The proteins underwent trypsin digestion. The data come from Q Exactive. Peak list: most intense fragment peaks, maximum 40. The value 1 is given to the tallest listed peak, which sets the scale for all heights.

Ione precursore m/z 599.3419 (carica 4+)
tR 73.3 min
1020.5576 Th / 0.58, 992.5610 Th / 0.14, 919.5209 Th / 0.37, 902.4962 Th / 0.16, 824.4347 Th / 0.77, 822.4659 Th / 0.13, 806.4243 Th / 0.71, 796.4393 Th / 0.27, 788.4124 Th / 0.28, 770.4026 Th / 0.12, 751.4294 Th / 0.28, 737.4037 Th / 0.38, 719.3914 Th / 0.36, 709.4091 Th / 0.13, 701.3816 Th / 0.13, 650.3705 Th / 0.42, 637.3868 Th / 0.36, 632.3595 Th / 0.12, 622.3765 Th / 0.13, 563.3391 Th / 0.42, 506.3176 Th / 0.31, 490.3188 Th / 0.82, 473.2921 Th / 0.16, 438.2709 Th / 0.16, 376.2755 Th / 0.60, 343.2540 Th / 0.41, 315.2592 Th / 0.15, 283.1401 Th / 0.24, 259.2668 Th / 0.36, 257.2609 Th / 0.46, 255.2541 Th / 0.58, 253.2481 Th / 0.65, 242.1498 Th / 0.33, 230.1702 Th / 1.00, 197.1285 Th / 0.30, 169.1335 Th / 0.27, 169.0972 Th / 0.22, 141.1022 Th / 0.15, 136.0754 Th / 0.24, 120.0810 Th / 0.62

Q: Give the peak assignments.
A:
ion	m/z
imm F	120.0810
imm Y	136.0754
int. PA-CO	141.1022
int. PA	169.0972
int. PV-CO	169.1335
int. PV	197.1285
intact tag	230.1702
int. LQ	242.1498
int. PAN	283.1401
a1+	315.2592
b1+	343.2540
y1+	376.2755
int. PVLQ	438.2709
y2-NH3+	473.2921
y2+	490.3188
b2+	506.3176
b3+	563.3391
a4+	622.3765
b4-H2O+	632.3595
y3+	637.3868
b4+	650.3705
a5+	709.4091
b5-H2O+	719.3914
b5+	737.4037
y4+	751.4294
a6+	796.4393
b6-H2O+	806.4243
y5+	822.4659
b6+	824.4347
y6-NH3+	902.4962
y6+	919.5209
a8+	992.5610
b8+	1020.5576

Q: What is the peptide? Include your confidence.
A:
- (tmt)-LYGSSSPVLQLTPANFNK(tmt) [98%]